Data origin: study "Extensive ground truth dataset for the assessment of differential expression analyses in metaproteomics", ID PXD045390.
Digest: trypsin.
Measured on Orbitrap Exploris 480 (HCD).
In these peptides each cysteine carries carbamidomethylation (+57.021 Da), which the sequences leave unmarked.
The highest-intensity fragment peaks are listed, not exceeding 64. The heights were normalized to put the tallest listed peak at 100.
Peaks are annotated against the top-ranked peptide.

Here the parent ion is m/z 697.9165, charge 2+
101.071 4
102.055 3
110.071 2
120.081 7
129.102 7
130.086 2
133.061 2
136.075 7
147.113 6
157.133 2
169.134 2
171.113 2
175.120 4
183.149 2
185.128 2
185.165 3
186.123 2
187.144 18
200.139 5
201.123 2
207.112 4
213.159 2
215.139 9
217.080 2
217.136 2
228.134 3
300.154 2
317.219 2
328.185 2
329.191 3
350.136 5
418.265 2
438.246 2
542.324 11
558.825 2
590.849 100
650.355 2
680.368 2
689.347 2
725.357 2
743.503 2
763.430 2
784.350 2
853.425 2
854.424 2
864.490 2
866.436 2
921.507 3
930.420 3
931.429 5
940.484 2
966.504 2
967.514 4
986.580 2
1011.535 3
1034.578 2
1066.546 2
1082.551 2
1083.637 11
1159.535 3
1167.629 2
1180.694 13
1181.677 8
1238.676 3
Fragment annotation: y1 +K = 147.11, y3 +GL = 317.22, y4 +T = 418.27, y7 +LVI = 743.50, y9 +QD = 986.58, y10 +P = 1083.64, y10(2+) = 542.32, y11 +P = 1180.69, y11(2+) = 590.85, b2 +TL = 215.14, y1-18 = 129.10, y1-17 = 130.09, a2 = 187.14, int GL = 171.11, int LV-28 = 185.17, int LV = 213.16, int DLV = 328.19, int PPQDLV = 650.36, Imm-Q = 101.07
Plausible peptides: {"TLPPQDLVITGLK": "confident, 99%"}
Molecular formula: C64H111N15O19
Monoisotopic mass: 1393.8181 Da
Share of listed intensity explained: 61%
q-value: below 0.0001
Observed mass: 1393.818 Da
Residues whose order the peaks leave open: T1-L2, Q5-D6, L7-I9, G11-L12